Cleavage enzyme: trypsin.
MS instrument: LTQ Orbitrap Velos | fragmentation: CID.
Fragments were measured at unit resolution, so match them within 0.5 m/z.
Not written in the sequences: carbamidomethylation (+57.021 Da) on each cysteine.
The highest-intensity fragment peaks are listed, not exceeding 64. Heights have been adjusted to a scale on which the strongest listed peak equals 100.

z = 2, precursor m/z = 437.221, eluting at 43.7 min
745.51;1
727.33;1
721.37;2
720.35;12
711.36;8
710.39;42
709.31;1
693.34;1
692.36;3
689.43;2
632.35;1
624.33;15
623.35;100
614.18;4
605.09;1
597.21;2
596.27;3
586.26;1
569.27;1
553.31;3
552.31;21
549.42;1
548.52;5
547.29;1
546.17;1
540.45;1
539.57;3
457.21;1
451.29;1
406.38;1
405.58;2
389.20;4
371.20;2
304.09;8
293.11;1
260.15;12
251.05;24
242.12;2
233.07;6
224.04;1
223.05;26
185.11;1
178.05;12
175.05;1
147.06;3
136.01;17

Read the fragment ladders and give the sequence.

The uncharged mass of the precursor at m/z 437.221 (2+) is 872.427 Da.

y ladder (C-terminus first), start = water + proton (19.018):
y1 147.06: +128.04 = K/Q
y2 260.15: +113.09 = L/I
y3 389.20: +129.05 = E
y4 552.31: +163.11 = Y
y5 623.35: +71.04 = A
y6 710.39: +87.04 = S
Delta mass, final y ion to intact peptide (MH+): 163.04 = Y

b series | from N-terminus | start H+ (1.007):
b2 251.05: +250.04 = a gap (could be H + L/I, or S + Y, in either order)
b? 614.18: +363.13 = an unassigned stretch
Interval from the last b ion to the full peptide (MH+ less H2O): 241.24 = a gap (could be K/Q + L/I, in either order)

The peptide comes out as YSAYELK, calculated mass 872.428 Da. Telling L from I or K from Q takes more than these masses.

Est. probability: 99%
Fragment matches: {"147.06": "y1", "260.15": "y2", "389.20": "y3", "552.31": "y4", "623.35": "y5", "710.39": "y6", "251.05": "b2", "614.18": "b5", "242.12": "y2-H2O", "692.36": "y6-H2O", "233.07": "b2-H2O", "304.09": "b3-H2O", "596.27": "b5-H2O", "223.05": "a2", "553.31": "y4 iso1", "624.33": "y5 iso1", "711.36": "y6 iso1"}